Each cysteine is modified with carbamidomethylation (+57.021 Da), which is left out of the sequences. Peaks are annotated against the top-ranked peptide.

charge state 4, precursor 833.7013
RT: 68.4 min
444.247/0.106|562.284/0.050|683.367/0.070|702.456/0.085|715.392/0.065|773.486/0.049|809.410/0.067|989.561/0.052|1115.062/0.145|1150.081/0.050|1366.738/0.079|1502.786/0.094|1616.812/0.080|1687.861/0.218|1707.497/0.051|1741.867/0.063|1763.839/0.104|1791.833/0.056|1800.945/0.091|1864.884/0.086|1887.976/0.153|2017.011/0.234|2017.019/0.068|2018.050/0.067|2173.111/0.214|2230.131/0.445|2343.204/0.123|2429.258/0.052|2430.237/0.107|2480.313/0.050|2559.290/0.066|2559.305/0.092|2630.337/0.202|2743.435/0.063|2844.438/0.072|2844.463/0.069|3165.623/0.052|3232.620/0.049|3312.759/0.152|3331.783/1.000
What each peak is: 444.247 = y4 | 715.392 = y7 +ASI | 683.367 = y13^2 | 1502.786 = y14 +H | 1616.812 = y15 +N | 1687.861 = y16 +A | 1800.945 = y17 +L | 1887.976 = y18 +S | 2017.019 = y19 +E | 2173.111 = y21 +GV | 2230.131 = y22 +G | 2343.204 = y23 +L | 2430.237 = y24 +S | 2559.290 = y25 +E | 2630.337 = y26 +A | 2743.435 = y27 +L | 2844.463 = y28 +T | 702.456 = b6 | 773.486 = b7 +A | 989.561 = b9 +ES | 2480.313 = b24 | 3331.783 = parent
Leading candidate: LKVFTLAESLGGVESLANHPALMTHASIPAEK (very high, 99%)
Chemical formula: C149H243N39O45S
Monoisotopic mass: 3330.7646 Da
Matched intensity: 70%
Backbone bonds with an ion: 18 of 31
Order not fixed by the main ion series: L1-F4, G12-V13, P20-T24, A26-I28, P29-K32

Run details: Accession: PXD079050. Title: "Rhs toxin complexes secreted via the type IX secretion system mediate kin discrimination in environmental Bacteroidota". Sample from Chryseobacterium nematophagum. Recorded for this sample: material: culture supernatant (secreted proteins); time: overnight culture; extract: TCA precipitation. The protease used was trypsin. The spectra were recorded on timsTOF HT.